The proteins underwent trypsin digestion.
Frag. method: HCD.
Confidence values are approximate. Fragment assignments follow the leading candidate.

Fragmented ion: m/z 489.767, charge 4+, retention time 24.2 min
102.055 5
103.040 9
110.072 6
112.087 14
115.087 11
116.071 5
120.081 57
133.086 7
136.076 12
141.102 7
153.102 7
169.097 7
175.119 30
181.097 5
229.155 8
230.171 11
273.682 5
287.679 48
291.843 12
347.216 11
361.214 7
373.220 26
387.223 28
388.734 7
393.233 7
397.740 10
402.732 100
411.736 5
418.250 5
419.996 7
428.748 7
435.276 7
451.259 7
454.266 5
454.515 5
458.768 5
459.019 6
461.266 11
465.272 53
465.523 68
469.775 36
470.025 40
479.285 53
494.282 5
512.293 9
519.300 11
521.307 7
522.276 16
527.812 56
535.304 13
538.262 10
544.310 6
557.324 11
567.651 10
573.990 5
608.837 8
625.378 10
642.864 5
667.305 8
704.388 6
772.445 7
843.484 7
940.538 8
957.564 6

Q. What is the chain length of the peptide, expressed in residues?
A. The peptide has 14 residues.

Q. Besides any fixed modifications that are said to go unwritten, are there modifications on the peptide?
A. Affirmative: a TMT 6/10/11-plex tag on the N-terminus and phosphorylation on T5.

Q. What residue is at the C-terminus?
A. Arginine, R.

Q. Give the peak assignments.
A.
- y1, 175.119
- y3, 373.220
- y8, 957.564
- y8^2, 479.285
- y9^2, 527.812
- b2, 418.250
- b3^2, 287.679
- b4^2, 361.214
- y4-NH3, 512.293
- y5-NH3, 625.378
- y6-NH3, 772.445
- y7-NH3, 843.484
- y8-NH3, 940.538
- y9-NH3^2, 519.300
- y11-H3PO4^2, 642.864
- b3-NH3, 557.324
- b4-NH3, 704.388
- b5-H3PO4^2, 402.732
- b6-H3PO4^2, 451.259
- b8-H3PO4^2, 535.304
- b9-H3PO4^2, 608.837
- p-H3PO4^4, 465.272
- internal PA-CO, 141.102
- internal PA, 169.097
- R-NH3 immonium, 112.087
- F immonium, 120.081
- whole tag, 230.171
- p-H3PO4^4 isotope, 465.523

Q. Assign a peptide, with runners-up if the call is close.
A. [+229.1629]-TSRFT[+79.9663]PPAFIRPTR, very strong

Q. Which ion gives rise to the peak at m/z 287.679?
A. m/z 287.679 = b3^2; the first 3 residues (TSR), charge 2+.

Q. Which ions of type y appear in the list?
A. y1, y3, y8 and y9.